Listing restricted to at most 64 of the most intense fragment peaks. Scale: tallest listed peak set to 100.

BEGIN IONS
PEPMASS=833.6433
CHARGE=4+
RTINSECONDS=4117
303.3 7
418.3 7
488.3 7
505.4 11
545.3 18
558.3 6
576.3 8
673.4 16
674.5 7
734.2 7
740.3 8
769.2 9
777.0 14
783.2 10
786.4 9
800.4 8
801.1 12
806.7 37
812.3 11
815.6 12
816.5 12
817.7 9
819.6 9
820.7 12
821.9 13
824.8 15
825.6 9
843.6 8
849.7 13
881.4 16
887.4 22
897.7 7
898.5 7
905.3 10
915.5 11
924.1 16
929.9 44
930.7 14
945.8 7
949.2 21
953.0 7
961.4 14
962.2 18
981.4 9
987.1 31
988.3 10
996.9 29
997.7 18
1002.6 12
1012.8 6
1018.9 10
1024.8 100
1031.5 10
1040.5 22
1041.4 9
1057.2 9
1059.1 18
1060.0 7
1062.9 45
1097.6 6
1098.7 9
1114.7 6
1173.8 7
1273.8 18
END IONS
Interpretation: NKSM[Oxidation]DPENAEHDVYDELLTQAEIQGNINK, probability 0.98
PTMs: oxidation on M4
Error: +3.9 ppm
Share of listed intensity explained: 50%
Backbone bonds with an ion: 15 of 28
Stretches of unproven order: N1-Y14
Interpreted peaks: 488.3 y(4) | 545.3 y(5) +G | 673.4 y(6) +Q | 786.4 y(7) +I | 915.5 y(8) +E | 1114.7 y(10) +QA | 843.6 y(15)^2 | 881.4 b(15)^2 | 945.8 b(16)^2 +E | 1002.6 b(17)^2 +L | 1059.1 b(18)^2 +L | 740.3 b(19)^3 +T | 1173.8 b(20)^2 +Q | 806.7 b(21)^3 +A | 1273.8 b(22)^2 +E | 849.7 b(22)^3 | 887.4 b(23)^3 +I | 929.9 b(24)^3 +Q | 987.1 b(26)^3 +GN | 1024.8 b(27)^3 +I | 1062.9 b(28)^3 +N | 1097.6 y(10)-NH3 | 674.5 y(6)+i

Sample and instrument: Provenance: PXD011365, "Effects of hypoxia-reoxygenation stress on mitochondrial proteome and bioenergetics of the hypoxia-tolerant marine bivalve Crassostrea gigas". The sample originates from Magallana gigas. Conditions of this sample: material: gill mitochondria. Enzyme used for proteolysis: trypsin. Fragmentation = CID. Fragment m/z values are accurate only to about 0.5.